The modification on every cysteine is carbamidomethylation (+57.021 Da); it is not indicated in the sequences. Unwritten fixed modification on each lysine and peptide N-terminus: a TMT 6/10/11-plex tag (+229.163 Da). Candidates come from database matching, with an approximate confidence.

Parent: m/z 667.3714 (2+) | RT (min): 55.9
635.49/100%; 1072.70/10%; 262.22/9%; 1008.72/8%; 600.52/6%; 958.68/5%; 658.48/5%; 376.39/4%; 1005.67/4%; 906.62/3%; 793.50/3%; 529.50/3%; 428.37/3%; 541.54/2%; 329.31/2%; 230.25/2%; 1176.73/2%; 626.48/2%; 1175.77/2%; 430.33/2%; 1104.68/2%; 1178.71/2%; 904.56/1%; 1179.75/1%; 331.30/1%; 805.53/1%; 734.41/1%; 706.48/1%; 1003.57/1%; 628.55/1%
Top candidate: TVVAPM[Oxidation]LDSR (confidence 0.99)
Mods: oxidation on M6; Molecular formula: C54[13C]4H101N14[15N]O18S; Monoisotopic mass: 1332.7274 Da; Error: +0.6 ppm; Matched intensity: 18%; Cleavages seen: 5 of 9; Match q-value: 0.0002; Source protein: Procollagen galactosyltransferase 1 (COLGALT1, Q8NBJ5); Taxon: Homo sapiens; Neutral mass: 1332.728 Da; Stretches of unproven order: P5-D8, S9-R10
Annotated peaks: 262.22 = y2, 331.30 = b1, 430.33 = b2, 529.50 = b3, 600.52 = b4, 658.48 = parent-H2O++, 1072.70 = b8

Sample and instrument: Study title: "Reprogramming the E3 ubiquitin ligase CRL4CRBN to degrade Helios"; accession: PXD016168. Source species: Homo sapiens. Recorded for this sample: run type: fraction series; strain: Jurkat; material: cells; health: T-cell acute lymphoblastic leukemia cell line; time: 4 hours; tmt channels: vehicle (DMSO) x3, ALV1 1 µM, ALV2 1 µM; fraction: 19. Digestion protease: trypsin. The fragmentation method was CID, and the measurements were made on Orbitrap Fusion Lumos. Fragment m/z values are accurate only to about 0.5.